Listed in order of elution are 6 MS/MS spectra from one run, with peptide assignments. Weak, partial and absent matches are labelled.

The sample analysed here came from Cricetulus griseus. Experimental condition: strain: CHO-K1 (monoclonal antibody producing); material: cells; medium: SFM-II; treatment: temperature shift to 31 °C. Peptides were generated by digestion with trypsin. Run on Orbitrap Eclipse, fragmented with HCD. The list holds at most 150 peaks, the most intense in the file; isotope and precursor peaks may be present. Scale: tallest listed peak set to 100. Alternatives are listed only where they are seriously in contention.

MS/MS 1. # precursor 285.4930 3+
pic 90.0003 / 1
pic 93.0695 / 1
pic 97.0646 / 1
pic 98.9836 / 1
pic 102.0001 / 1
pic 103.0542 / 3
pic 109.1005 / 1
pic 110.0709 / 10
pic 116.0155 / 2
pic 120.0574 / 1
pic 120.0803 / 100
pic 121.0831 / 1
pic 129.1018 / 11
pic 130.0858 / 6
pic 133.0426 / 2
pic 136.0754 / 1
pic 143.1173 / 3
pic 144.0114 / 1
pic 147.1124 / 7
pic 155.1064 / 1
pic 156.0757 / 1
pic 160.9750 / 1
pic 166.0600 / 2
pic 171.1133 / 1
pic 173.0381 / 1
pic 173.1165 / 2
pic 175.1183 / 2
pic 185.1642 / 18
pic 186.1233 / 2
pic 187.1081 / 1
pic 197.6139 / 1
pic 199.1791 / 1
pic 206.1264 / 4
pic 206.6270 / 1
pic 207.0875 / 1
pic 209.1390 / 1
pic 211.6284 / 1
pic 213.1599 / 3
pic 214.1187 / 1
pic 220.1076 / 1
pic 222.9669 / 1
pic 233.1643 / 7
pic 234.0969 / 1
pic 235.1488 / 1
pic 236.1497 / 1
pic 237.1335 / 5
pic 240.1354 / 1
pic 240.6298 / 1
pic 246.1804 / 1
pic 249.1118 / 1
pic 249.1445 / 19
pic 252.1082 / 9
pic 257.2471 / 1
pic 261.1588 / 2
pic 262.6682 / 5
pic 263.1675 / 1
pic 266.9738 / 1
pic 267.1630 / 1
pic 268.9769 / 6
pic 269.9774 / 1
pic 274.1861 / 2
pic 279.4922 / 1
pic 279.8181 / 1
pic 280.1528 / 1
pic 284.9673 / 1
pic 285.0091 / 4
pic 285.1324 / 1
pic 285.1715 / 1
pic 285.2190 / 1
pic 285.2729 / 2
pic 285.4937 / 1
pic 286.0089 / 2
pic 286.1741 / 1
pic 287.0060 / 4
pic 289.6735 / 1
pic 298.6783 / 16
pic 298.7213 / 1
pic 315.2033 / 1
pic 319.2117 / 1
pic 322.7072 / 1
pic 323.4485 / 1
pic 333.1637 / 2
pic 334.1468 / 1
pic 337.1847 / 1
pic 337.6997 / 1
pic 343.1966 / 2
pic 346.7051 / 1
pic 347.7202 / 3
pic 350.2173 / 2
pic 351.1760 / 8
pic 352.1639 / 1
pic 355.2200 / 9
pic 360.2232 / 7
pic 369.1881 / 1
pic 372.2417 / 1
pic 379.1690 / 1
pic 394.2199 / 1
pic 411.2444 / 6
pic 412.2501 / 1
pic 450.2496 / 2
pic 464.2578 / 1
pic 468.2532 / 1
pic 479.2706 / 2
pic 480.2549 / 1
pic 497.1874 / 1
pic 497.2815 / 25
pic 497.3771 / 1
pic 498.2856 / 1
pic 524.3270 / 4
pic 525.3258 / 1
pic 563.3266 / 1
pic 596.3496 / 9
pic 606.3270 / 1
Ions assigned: 175.1183 is y1 +R, 274.1861 is y2 +V, 411.2444 is y3 +H, 206.1264 is y3^2, 524.3270 is y4 +I, 262.6682 is y4^2, 319.2117 is y5^2 +I, 347.7202 is y6^2 +G, 394.2199 is y3-17, 197.6139 is y3-17^2, 133.0426 is a1, 279.4922 is p-18^3, 279.8181 is p-17^3, 285.4937 is p^3, 110.0709 is imm(H), 206.6270 is y3^2 isotope, 263.1675 is y4^2 isotope, 280.1528 is p-17^3 isotope, 412.2501 is y3 isotope, 525.3258 is y4 isotope
First choice: C(cam)GIIHVR
Est. probability: 0.90
Calculated mass: 853.4592 Da | Error: -2.4 ppm | Matched intensity: 12% | Bonds covered: 6 of 6

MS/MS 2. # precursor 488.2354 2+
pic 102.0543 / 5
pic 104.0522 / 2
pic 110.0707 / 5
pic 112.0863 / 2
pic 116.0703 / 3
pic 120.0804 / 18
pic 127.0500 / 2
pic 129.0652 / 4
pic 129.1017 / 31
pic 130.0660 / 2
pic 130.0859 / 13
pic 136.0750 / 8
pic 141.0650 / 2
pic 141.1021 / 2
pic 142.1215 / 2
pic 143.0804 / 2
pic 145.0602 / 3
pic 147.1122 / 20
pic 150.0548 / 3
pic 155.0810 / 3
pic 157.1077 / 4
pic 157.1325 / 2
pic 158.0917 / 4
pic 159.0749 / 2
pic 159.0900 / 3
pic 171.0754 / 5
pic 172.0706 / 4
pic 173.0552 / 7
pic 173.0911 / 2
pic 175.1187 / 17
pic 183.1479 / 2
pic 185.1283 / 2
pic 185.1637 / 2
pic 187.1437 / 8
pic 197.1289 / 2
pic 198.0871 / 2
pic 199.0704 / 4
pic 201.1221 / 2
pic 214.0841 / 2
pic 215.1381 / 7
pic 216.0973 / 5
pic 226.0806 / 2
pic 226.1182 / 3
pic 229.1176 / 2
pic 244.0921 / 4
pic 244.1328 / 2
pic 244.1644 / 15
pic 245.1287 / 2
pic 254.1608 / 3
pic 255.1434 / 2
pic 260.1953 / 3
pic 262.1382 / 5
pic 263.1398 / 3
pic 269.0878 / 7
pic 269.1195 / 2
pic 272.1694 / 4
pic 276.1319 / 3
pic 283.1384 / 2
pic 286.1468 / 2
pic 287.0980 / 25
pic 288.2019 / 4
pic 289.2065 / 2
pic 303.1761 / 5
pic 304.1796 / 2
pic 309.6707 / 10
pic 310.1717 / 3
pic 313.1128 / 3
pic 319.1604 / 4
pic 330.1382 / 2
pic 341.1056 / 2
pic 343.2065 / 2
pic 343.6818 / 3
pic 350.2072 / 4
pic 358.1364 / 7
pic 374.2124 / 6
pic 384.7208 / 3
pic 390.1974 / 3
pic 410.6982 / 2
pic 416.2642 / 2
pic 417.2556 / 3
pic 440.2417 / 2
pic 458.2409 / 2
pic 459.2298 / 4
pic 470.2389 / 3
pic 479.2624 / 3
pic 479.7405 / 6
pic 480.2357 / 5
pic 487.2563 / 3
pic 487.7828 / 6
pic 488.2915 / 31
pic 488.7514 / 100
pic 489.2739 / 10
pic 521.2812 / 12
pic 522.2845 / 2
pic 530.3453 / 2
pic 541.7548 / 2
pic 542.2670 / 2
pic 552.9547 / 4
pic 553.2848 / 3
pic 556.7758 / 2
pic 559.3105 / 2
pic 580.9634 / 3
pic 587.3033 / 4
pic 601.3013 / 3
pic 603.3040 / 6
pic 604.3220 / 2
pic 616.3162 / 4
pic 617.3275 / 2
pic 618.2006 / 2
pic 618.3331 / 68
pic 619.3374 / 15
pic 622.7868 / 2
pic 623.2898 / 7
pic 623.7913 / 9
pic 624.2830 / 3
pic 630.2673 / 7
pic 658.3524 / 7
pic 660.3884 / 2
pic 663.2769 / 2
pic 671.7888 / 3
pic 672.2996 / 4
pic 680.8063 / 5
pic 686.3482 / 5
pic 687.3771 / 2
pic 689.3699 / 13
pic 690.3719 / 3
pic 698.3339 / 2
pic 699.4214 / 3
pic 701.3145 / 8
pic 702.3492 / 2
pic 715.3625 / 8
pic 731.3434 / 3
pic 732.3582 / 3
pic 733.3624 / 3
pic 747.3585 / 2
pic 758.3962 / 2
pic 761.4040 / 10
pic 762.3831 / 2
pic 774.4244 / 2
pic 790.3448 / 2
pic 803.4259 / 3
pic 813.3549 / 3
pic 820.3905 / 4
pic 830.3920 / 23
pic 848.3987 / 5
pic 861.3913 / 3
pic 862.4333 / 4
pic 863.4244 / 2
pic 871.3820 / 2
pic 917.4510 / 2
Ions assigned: 175.1187 is y1 +R, 303.1761 is y2 +Q, 374.2124 is y3 +A, 521.2812 is y4 +F, 618.3331 is y5 +P, 309.6707 is y5^2, 689.3699 is y6 +A, 173.0552 is b2 +DG, 287.0980 is b3 +N, 358.1364 is b4 +A, 157.1077 is y1-18, 158.0917 is y1-17, 286.1468 is y2-17, 601.3013 is y5-17, 269.0878 is b3-18, 341.1056 is b4-17, 145.0602 is a2, 330.1382 is a4, 283.1384 is int(NAP), 112.0863 is imm(R-17), 120.0804 is imm(F), 304.1796 is y2 isotope, 310.1717 is y5^2 isotope, 522.2845 is y4 isotope, 619.3374 is y5 isotope, 690.3719 is y6 isotope
First choice: DGNAPFAQR
Est. probability: 0.99
Calculated mass: 974.4570 Da | Error: -0.8 ppm | Matched intensity: 28% | Bonds covered: 7 of 8
Apparently also in the isolation window: RPWFAGDK/2 at m/z 488.75, with 147.1122 is y1, 254.1608 is b2, 262.1382 is y2, 319.1604 is y3, 390.1974 is y4, 440.2417 is b3, 587.3033 is b4, 715.3625 is b6, 830.3920 is b7

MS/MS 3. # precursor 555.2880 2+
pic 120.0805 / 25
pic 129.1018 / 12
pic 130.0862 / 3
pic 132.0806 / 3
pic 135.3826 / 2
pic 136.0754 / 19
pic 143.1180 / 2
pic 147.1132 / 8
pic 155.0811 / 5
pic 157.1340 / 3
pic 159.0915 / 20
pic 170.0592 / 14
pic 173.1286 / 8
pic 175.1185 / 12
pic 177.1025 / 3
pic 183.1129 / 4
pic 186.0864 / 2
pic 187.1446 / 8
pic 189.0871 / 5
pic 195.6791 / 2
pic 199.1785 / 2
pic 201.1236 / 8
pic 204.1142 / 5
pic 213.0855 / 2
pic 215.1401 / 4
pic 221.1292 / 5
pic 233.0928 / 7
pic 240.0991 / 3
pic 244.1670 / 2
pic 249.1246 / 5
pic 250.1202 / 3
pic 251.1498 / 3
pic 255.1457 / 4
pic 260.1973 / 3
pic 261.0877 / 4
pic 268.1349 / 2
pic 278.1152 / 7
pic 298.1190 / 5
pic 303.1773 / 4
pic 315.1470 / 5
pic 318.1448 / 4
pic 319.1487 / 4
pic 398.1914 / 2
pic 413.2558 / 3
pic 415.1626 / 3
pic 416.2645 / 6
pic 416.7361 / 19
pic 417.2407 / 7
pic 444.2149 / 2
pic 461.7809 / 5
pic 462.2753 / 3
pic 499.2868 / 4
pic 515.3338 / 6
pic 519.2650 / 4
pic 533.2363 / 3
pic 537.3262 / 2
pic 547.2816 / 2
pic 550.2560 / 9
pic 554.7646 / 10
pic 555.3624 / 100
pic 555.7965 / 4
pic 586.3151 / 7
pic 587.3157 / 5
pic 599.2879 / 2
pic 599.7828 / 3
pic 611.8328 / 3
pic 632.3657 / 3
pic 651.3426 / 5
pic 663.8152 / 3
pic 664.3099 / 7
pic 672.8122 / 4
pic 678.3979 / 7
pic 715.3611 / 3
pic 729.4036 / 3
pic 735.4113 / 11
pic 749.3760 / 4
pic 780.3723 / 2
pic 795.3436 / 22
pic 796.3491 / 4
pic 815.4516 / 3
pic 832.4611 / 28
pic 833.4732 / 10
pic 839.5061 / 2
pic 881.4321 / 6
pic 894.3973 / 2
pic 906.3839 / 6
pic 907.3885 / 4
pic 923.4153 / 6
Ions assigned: 175.1185 is y1 +R, 303.1773 is y3 +AG, 416.2645 is y4 +L, 515.3338 is y5 +V, 678.3979 is y6 +Y, 735.4113 is y7 +G, 832.4611 is y8 +P, 416.7361 is y8^2, 278.1152 is b2 +YN, 815.4516 is y8-17, 261.0877 is b2-17, 415.1626 is b4-17, 250.1202 is a2, 318.1448 is int(PGY), 136.0754 is imm(Y), 417.2407 is y8^2 isotope
First choice: YNPGYVLAGR
Est. probability: 0.99
Calculated mass: 1108.5665 Da | Error: -4.6 ppm | Matched intensity: 23% | Bonds covered: 7 of 9

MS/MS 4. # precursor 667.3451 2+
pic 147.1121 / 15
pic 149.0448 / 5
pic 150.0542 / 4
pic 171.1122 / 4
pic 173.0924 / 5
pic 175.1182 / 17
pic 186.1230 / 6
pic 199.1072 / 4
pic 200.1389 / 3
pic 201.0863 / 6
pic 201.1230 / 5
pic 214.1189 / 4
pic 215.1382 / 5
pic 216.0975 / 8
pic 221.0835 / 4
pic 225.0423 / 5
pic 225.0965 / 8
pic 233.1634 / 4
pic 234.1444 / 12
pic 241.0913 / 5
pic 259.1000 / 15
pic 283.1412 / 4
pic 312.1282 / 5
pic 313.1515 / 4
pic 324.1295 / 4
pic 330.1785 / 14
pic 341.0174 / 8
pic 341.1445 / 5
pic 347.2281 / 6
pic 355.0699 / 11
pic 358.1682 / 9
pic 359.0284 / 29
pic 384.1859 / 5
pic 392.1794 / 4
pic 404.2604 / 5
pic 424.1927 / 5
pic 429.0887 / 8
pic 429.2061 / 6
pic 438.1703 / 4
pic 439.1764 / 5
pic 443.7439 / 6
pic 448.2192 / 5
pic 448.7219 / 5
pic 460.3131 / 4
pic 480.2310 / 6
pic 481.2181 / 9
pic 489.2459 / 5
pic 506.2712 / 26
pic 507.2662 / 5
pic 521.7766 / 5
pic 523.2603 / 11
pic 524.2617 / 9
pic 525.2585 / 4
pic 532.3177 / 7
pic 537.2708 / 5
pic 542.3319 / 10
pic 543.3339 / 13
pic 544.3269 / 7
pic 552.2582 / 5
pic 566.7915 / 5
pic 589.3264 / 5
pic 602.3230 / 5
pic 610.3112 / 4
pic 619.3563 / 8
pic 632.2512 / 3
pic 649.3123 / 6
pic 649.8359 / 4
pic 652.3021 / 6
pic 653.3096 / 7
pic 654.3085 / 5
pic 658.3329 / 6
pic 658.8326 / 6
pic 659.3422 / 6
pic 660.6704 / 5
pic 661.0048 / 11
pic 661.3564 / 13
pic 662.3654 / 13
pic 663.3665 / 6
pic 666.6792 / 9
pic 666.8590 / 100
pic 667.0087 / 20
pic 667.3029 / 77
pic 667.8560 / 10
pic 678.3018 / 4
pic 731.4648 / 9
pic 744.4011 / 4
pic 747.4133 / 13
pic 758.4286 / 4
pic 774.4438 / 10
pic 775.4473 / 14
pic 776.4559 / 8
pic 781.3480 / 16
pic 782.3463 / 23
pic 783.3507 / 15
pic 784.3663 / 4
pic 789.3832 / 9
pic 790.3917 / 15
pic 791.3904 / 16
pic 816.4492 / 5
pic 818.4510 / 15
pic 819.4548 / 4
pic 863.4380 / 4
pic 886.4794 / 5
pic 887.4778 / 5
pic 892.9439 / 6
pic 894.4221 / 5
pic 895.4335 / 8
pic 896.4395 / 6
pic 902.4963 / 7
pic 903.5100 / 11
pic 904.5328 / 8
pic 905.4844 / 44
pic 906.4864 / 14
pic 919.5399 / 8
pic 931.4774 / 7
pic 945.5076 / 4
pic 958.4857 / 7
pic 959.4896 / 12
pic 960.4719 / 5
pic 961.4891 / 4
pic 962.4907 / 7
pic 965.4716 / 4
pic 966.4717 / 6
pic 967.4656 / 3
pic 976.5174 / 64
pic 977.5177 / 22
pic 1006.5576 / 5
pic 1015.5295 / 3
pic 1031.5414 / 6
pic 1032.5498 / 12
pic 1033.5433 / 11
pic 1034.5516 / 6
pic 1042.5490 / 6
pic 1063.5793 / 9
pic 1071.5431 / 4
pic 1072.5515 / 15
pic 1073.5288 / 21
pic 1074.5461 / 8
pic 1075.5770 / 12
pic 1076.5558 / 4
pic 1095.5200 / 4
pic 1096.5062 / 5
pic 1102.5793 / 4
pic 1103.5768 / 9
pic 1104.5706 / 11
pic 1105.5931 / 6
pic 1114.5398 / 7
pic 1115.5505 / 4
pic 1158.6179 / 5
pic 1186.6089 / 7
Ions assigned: 175.1182 is y1 +R, 506.2712 is y4 +PSF, 619.3563 is y5 +L, 747.4133 is y6 +Q, 818.4510 is y7 +A, 905.4844 is y8 +S, 976.5174 is y9 +A, 1075.5770 is y10 +V, 259.1000 is b3 +GSN, 358.1682 is b4 +V, 429.2061 is b5 +A, 489.2459 is y4-17, 602.3230 is y5-17, 887.4778 is y8-18, 959.4896 is y9-17, 241.0913 is b3-18, 341.1445 is b4-17, 330.1785 is a4, 658.3329 is p-18^2, 658.8326 is p-18^2 isotope, 819.4548 is y7 isotope, 906.4864 is y8 isotope, 977.5177 is y9 isotope
First choice: GSNVASAQLPSFR
Est. probability: 0.99
Calculated mass: 1332.6786 Da | Error: -2.2 ppm | Matched intensity: 23% | Bonds covered: 8 of 12

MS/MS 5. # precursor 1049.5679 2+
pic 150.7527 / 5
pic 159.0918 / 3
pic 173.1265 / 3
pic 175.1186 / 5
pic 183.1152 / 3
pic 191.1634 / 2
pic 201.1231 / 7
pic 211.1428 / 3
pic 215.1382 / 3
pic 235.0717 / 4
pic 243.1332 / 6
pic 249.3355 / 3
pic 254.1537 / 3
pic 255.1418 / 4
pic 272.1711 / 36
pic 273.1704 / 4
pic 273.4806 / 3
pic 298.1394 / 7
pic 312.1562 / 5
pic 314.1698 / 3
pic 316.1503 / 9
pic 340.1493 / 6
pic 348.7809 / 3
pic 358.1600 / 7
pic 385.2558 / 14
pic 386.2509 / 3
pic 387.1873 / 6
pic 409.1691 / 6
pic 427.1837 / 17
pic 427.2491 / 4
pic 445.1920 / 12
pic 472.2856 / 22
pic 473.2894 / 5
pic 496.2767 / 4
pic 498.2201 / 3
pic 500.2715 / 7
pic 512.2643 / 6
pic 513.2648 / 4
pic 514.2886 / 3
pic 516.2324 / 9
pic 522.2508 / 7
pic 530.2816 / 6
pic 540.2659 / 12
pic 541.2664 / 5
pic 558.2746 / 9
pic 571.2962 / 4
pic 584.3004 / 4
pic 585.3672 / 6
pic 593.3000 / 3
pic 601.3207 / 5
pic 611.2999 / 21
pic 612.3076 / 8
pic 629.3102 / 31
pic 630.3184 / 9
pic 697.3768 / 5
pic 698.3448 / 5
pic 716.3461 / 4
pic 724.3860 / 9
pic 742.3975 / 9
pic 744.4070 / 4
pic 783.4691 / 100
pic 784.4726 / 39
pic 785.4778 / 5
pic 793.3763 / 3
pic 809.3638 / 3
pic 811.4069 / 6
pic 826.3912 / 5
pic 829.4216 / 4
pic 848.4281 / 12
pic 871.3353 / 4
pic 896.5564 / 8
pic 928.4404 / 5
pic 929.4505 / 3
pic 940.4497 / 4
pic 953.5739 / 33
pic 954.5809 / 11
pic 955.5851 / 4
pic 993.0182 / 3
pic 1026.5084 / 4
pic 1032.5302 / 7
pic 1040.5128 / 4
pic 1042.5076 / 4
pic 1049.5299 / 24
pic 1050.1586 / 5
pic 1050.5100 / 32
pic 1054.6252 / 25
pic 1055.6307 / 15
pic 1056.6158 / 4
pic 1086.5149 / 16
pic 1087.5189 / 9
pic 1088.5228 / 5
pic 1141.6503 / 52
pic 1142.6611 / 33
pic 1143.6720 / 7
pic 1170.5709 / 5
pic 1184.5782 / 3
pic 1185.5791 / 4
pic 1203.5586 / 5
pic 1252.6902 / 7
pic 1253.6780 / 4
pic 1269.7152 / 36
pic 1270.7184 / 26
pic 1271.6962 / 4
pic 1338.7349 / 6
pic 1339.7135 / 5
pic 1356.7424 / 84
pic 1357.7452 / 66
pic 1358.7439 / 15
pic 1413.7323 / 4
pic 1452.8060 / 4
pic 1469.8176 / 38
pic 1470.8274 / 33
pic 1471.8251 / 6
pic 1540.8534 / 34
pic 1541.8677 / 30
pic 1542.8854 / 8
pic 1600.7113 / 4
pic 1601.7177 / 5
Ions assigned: 175.1186 is y1 +R, 272.1711 is y2 +P, 385.2558 is y3 +L, 472.2856 is y4 +S, 585.3672 is y5 +L, 783.4691 is y7 +PT, 896.5564 is y8 +L, 953.5739 is y9 +G, 1054.6252 is y10 +T, 1141.6503 is y11 +S, 1269.7152 is y12 +Q, 1356.7424 is y13 +S, 1469.8176 is y14 +L, 1540.8534 is y15 +A, 243.1332 is b2 +EL, 358.1600 is b3 +D, 445.1920 is b4 +S, 558.2746 is b5 +L, 629.3102 is b6 +A, 742.3975 is b7 +L, 829.4216 is b8 +S, 255.1418 is y2-17, 1252.6902 is y12-17, 1338.7349 is y13-18, 1339.7135 is y13-17, 1452.8060 is y14-17, 340.1493 is b3-18, 427.1837 is b4-18, 540.2659 is b5-18, 611.2999 is b6-18, 724.3860 is b7-18, 811.4069 is b8-18, 940.4497 is b9-17, 1026.5084 is b10-18, 1184.5782 is b12-18, 215.1382 is a2, 530.2816 is a5, 601.3207 is a6, 173.1265 is int(SL-28), 201.1231 is int(SL), 211.1428 is int(LP), 298.1394 is int(LDS-18), 316.1503 is int(LDS), 387.1873 is int(DSLA), 473.2894 is y4 isotope, 541.2664 is b5-18 isotope, 612.3076 is b6-18 isotope, 630.3184 is b6 isotope, 784.4726 is y7 isotope, 785.4778 is y7 2nd isotope, 954.5809 is y9 isotope, 955.5851 is y9 2nd isotope, 1055.6307 is y10 isotope, 1142.6611 is y11 isotope, 1143.6720 is y11 2nd isotope, 1185.5791 is b12-18 isotope, 1270.7184 is y12 isotope, 1357.7452 is y13 isotope, 1358.7439 is y13 2nd isotope, 1470.8274 is y14 isotope, 1471.8251 is y14 2nd isotope, 1541.8677 is y15 isotope
First choice: ELDSLALSQSTGLPTLSLPR
Est. probability: 0.99
Calculated mass: 2097.1317 Da | Error: -5.0 ppm | Matched intensity: 77% | Bonds covered: 17 of 19

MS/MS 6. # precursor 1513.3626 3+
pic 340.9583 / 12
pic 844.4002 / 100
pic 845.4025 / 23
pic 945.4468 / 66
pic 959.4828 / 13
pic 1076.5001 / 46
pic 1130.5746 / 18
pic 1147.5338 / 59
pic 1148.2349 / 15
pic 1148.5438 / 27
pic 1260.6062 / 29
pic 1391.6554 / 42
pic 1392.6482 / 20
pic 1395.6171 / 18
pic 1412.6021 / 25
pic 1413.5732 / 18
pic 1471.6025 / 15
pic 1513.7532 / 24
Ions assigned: 844.4002 is y7, 945.4468 is y8 +T, 1147.5338 is y10 +AM, 1260.6062 is y11 +L, 1391.6554 is y12 +M, 1412.6021 is b11, 845.4025 is y7 isotope, 1148.5438 is y10 isotope, 1392.6482 is y12 isotope
First choice: EYNNYSWQDLVASGVVEYIDTLEEETVMLAMTPDDLQEK
Est. probability: 0.60
Also possible: anything else (prob. 0.40)